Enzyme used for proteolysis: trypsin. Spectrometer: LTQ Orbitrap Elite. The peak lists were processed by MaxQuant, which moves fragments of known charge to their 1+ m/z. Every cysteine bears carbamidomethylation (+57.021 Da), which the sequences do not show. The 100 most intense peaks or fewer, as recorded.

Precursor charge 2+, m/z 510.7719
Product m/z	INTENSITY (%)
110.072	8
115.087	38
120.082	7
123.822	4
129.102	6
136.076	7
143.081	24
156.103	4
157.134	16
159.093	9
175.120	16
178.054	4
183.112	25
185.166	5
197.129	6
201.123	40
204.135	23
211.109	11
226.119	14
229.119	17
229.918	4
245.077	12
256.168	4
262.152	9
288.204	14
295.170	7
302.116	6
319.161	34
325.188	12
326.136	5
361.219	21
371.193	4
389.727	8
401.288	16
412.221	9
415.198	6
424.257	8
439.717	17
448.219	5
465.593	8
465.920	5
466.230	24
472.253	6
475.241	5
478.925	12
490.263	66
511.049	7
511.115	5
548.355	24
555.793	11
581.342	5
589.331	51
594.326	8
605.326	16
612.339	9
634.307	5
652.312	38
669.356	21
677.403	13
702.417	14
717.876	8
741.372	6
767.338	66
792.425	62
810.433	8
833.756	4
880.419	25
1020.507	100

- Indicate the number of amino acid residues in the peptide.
  The peptide is 8 residues long.

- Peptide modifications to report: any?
  No, nothing to report.

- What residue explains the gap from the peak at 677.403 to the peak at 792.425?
  The difference is 115.022, which corresponds to aspartate (D), residue mass 115.027.

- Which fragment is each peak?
  175.120 y1 | 288.204 y2 | 401.288 y3 | 548.355 y4 | 677.403 y5 | 792.425 y6 | 229.119 b2 | 211.109 b2-H2O | 326.136 b3-H2O | 201.123 a2 | 120.082 imm F

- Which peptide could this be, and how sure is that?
  EVDEFLLR (0.99)